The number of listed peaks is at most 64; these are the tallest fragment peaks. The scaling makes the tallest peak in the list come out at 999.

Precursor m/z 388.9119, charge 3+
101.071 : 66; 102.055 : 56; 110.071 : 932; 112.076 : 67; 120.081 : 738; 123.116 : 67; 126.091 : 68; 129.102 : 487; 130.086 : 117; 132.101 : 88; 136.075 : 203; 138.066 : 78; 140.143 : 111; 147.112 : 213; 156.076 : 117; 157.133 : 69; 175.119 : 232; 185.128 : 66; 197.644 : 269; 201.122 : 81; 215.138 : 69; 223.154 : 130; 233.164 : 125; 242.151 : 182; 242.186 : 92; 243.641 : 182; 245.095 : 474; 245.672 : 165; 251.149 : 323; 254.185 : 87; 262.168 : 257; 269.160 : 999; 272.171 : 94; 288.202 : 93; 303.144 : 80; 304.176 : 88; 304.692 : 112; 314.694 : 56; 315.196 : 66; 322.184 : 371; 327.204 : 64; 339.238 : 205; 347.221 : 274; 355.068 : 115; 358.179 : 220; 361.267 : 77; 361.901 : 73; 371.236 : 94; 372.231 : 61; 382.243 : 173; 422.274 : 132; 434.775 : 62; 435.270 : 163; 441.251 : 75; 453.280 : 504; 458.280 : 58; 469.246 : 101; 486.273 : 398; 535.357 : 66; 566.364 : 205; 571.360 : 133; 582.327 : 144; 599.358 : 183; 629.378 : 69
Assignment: KLPM[+15.9949]ILALHL
Probability correct: 99%
Error: +3.3 ppm; Explained intensity: 48%; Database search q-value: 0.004; Stretches of unproven order: K1-L2
Identified fragments: imm H 110.071, y1 132.101, b2 242.186, b4²⁺ 243.641, y2-H2O 251.149, y2 269.160, internal-ALH 322.184, b3 339.238, internal-LPM[+15.9949] 358.179, y3 382.243, b4-CH4SO 422.274, y4-H2O 435.270, y4 453.280, a4 458.280, b4-NH3 469.246, b4 486.273, b5-CH4SO 535.357, y5 566.364, a5 571.360, b5-NH3 582.327, b5 599.358

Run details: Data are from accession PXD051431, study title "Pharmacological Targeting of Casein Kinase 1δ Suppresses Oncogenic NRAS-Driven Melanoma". The sample originates from Homo sapiens. The study asks how oncogenic NRAS Q61 mutants are stabilised in melanoma and identifies CK1δ and the deubiquitinase USP46 as regulators. Tandem affinity purification coupled to mass spectrometry was used to find interactors of FLAG-S-tagged NRAS Q61R and USP46, compared with an empty vector control, in melanoma cells. Experimental condition: material: cells; treatment: bait: FLAG-S-USP46; extract: tandem affinity purification (anti-FLAG then S-protein). Protease for the digest: trypsin. Note that the data were acquired on Q Exactive with HCD fragmentation.